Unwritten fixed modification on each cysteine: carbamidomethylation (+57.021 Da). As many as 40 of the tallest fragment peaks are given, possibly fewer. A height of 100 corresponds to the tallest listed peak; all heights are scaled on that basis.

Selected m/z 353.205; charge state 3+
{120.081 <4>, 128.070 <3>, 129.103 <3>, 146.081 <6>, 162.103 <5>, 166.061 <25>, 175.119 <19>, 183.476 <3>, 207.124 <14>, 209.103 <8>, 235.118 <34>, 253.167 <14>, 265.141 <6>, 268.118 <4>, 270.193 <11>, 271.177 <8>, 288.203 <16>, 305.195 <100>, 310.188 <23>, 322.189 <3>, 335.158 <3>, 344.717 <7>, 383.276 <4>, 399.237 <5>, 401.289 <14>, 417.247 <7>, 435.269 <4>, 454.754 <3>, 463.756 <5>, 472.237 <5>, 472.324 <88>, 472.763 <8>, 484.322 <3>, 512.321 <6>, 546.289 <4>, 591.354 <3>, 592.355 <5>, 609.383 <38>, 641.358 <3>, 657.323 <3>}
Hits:
1. LRIEEEIR, 99%
Modified residues: none | Chemical formula: C45H80N14O15 | Bond coverage: 7 of 7 | Measured neutral mass: 1056.593 Da | Order not shown by the fragments: none
Peak annotations:
{120.081 <4> [?], 128.070 <3> [?], 129.103 <3> [?], 146.081 <6> [?], 162.103 <5> [?], 166.061 <25> [?], 175.119 <19> [y1], 183.476 <3> [?], 207.124 <14> [?], 209.103 <8> [?], 235.118 <34> [?], 253.167 <14> [b2-NH3], 265.141 <6> [?], 268.118 <4> [?], 270.193 <11> [b2], 271.177 <8> [y2-NH3], 288.203 <16> [y2], 305.195 <100> [?], 310.188 <23> [?], 322.189 <3> [?], 335.158 <3> [?], 344.717 <7> [?], 383.276 <4> [b3], 399.237 <5> [y3-H2O], 401.289 <14> [?], 417.247 <7> [y3], 435.269 <4> [?], 454.754 <3> [?], 463.756 <5> [y7-H2O++], 472.237 <5> [?], 472.324 <88> [?], 472.763 <8> [y7++], 484.322 <3> [a4], 512.321 <6> [b4], 546.289 <4> [y4], 591.354 <3> [?], 592.355 <5> [?], 609.383 <38> [?], 641.358 <3> [b5], 657.323 <3> [y5-H2O]}

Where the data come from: Sampled organism(s): Homo sapiens. Experimental condition: material: laser-microdissected glomeruli (FFPE kidney biopsy). Digest: trypsin.